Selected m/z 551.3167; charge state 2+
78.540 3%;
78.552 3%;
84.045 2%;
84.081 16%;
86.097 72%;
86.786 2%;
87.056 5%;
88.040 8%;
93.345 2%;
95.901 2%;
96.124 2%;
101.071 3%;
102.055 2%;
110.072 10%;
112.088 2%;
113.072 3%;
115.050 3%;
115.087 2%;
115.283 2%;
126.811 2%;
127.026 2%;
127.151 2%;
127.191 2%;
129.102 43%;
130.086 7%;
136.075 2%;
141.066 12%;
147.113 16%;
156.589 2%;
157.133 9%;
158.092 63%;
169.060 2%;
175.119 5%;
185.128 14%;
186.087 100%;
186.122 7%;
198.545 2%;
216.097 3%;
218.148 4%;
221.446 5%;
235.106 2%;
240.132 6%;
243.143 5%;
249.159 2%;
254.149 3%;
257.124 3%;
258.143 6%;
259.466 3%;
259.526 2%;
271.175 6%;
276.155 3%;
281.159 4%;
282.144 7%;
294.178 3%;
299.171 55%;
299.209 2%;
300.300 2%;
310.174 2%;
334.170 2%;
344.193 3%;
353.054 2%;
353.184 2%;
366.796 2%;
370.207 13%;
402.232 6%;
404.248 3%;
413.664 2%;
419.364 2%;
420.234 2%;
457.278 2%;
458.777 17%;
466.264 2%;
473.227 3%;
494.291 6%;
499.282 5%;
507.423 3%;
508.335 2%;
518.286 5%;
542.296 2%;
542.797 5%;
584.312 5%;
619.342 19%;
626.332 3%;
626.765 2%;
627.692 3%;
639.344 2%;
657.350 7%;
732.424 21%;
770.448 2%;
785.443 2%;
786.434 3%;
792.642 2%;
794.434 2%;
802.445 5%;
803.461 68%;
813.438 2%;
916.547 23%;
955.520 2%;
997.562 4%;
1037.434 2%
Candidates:
- NAIAITNKEK | 99%
Chemical formula: C47H84N14O16
Precursor error: -0.1 ppm
Bonds covered: 9 of 9
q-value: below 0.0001
Measured neutral mass: 1100.619 Da
Stretches of unproven order: none
Explained peaks: y1 at 147.113, y2 at 276.155, y3 at 404.248, y4 at 518.286, y5 at 619.342, y5++ at 310.174, y6 at 732.424, y7 at 803.461, y7++ at 402.232, y8 at 916.547, y8++ at 458.777, y9++ at 494.291, b2 at 186.087, b3 at 299.171, b4 at 370.207, b9 at 955.520, y1-H2O at 129.102, y1-NH3 at 130.086, y2-H2O at 258.143, y7-H2O at 785.443, y7-NH3 at 786.434, b2-NH3 at 169.060, b3-H2O at 281.159, b3-NH3 at 282.144, b4-NH3 at 353.184, b5-NH3 at 466.264, a1 at 87.056, a2 at 158.092, a3 at 271.175, parent-NH3++ at 542.797, int(AI-CO) at 157.133, int(AI) at 185.128, int(TN) at 216.097, int(NK) at 243.143, int(TNK) at 344.193, int(ITNK) at 457.278, E-H2O immonium at 84.045, K-NH3 immonium at 84.081, L/I immonium at 86.097, E immonium at 102.055

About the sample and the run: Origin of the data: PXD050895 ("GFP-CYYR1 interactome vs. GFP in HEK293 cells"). Organism: Homo sapiens. The sample: strain: HEK293; material: cell lysate; extract: GFP-Trap affinity pull-down. The protein sample was treated with trypsin for digestion. The measurements used Q Exactive HF-X as the mass spectrometer and HCD for fragmentation.